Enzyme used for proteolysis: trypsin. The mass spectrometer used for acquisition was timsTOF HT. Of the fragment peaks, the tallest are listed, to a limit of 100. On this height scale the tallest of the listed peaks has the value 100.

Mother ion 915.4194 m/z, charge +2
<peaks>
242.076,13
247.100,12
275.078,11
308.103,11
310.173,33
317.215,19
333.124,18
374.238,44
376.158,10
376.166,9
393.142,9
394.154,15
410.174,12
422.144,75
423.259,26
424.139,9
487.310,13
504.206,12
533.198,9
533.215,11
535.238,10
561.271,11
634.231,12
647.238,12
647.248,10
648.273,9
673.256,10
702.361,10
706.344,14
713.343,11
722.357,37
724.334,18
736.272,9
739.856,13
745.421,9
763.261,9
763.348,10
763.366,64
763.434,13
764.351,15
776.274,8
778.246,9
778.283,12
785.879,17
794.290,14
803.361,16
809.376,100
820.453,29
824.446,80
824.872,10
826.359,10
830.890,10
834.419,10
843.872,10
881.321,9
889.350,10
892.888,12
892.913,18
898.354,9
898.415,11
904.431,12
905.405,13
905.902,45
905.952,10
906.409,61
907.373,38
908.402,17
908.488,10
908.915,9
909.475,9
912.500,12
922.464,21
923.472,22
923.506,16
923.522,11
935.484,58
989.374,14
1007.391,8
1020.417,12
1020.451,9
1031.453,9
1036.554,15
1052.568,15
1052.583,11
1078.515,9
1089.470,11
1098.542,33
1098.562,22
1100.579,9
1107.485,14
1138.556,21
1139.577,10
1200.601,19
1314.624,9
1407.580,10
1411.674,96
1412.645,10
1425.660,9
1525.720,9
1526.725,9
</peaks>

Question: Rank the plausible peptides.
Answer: DGSIC(cam)NMEVSSNIIYK
Match probability: 99%

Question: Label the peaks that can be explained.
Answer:
242.076	b3-H2O
310.173	y2
423.259	y3
533.198	b5
647.248	b6
778.283	b7
785.879	y13²⁺
824.446	y7
906.409	p-H2O²⁺
923.522	y8
989.374	b9-NH3
1052.568	y9
1407.580	b13

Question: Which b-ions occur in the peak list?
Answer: b5, b6, b7 and b13.

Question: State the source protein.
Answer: Adaptive-response sensory-kinase SasA (NEF87_003472, A0ABY6HWG1), residues 341 to 356.

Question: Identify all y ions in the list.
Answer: y2, y3, y7, y8, y9 and y13.